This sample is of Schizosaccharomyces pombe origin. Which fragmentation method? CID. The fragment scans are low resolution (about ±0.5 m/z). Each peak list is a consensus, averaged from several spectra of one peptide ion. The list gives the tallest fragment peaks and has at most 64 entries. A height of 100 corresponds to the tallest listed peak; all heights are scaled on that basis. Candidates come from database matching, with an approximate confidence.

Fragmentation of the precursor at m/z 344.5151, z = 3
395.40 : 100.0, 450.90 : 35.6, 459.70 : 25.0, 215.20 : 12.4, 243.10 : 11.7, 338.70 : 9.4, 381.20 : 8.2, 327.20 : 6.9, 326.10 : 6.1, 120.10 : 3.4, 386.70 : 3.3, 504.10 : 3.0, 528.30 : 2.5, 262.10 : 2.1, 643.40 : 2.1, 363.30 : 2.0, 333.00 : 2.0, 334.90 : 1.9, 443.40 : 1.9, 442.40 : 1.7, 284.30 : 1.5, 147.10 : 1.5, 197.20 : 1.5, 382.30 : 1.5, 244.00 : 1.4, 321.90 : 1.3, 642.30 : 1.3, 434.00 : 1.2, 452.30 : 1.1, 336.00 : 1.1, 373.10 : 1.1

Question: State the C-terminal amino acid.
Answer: Residue: lysine (K).

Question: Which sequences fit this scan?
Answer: LEFNFPHK
Confidence: near certain
Other candidates: none in contention

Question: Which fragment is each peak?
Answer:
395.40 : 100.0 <y6++>, 450.90 : 35.6 <y7-H2O++>, 459.70 : 25.0 <y7++>, 215.20 : 12.4 <a2 or y5+++>, 243.10 : 11.7 <b2>, 338.70 : 9.4 <precursor-H2O+++>, 381.20 : 8.2 <y3>, 327.20 : 6.9 <?>, 326.10 : 6.1 <b5++>, 120.10 : 3.4 <immonium F>, 386.70 : 3.3 <?>, 504.10 : 3.0 <b4>, 528.30 : 2.5 <y4>, 262.10 : 2.1 <?>, 643.40 : 2.1 <?>, 363.30 : 2.0 <y3-H2O>, 333.00 : 2.0 <?>, 334.90 : 1.9 <?>, 443.40 : 1.9 <?>, 442.40 : 1.7 <?>, 284.30 : 1.5 <?>, 147.10 : 1.5 <?>, 197.20 : 1.5 <?>, 382.30 : 1.5 <y3 13C>, 244.00 : 1.4 <?>, 321.90 : 1.3 <?>, 642.30 : 1.3 <y5>, 434.00 : 1.2 <?>, 452.30 : 1.1 <?>, 336.00 : 1.1 <?>, 373.10 : 1.1 <?>